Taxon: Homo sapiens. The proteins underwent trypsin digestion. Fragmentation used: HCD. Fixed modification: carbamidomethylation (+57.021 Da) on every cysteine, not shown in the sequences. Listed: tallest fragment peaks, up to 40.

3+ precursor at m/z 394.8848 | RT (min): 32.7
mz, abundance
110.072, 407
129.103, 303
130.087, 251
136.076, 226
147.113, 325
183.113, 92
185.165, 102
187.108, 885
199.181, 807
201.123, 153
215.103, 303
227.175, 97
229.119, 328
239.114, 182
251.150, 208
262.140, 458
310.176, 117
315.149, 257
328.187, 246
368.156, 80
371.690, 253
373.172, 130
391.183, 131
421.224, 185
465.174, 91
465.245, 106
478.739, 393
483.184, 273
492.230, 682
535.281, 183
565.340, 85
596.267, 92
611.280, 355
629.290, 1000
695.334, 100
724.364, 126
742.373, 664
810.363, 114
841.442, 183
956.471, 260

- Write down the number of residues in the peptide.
  10 amino acid residues.

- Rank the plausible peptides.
  LLDVIHTEN[Deamidated]K (99%)

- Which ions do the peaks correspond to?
  147.11 [y1], 262.14 [y2], 391.18 [y3], 492.23 [y4], 629.29 [y5], 315.15 [y5^2], 742.37 [y6], 371.69 [y6^2], 841.44 [y7], 421.22 [y7^2], 956.47 [y8], 478.74 [y8^2], 535.28 [y9^2], 227.18 [b2], 129.10 [y1-18], 130.09 [y1-17], 373.17 [y3-18], 611.28 [y5-18], 724.36 [y6-18], 199.18 [a2], 187.11 [internal-DV-28], 201.12 [internal-LD-28], 215.10 [internal-DV], 229.12 [internal-LD], 239.11 [internal-HT], 251.15 [internal-IH], 328.19 [internal-LDV], 368.16 [internal-HTE], 465.25 [internal-DVIH], 483.18 [internal-HTEN[Deamidated]], 110.07 [H immonium]